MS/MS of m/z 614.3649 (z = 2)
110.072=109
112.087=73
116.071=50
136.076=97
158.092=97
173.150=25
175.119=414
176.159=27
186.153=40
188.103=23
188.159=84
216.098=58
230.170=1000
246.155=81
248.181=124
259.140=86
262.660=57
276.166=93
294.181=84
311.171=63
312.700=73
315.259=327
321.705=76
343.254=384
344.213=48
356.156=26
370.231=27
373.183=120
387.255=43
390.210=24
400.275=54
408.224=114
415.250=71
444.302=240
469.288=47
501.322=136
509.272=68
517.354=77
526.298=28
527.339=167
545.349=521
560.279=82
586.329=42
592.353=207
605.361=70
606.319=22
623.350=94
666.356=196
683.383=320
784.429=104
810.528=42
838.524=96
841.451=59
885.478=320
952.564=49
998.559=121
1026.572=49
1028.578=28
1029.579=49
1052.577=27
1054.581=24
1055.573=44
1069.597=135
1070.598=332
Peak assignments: 175.119: y1 +R; 276.166: y2 +T; 390.210: y3 +N; 586.329: y5 +PV; 683.383: y6 +P; 784.429: y7 +T; 885.478: y8 +T; 343.254: b1 +(tmt)-L; 444.302: b2 +T; 545.349: b3 +T; 838.524: b6 +PPV; 952.564: b7 +N; 158.092: y1-NH3; 259.140: y2-NH3; 373.183: y3-NH3; 666.356: y6-NH3; 527.339: b3-H2O; 315.259: a1; 517.354: a3; 810.528: a6; 605.361: precursor-H2O^2; 188.103: internal NT-CO; 216.098: internal NT; 294.181: internal PPV; 311.171: internal PVN; 408.224: internal PPVN; 509.272: internal PPVNT; 112.087: Imm-R-NH3; 230.170: cleaved tag
Leading candidate: (tmt)-LTTPPVNTR
Certainty: 99%
Molecular formula: C51[13C]4H95N14[15N]O16
Mass error: -2.7 ppm
Intensity explained: 67%
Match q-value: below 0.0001
Organism: Mus musculus
Residues whose order the peaks leave open: P5-V6

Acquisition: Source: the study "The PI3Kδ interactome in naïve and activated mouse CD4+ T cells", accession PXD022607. Organism(s): Mus musculus. The enzyme used for digestion was trypsin. Measured on Q Exactive Plus (HCD).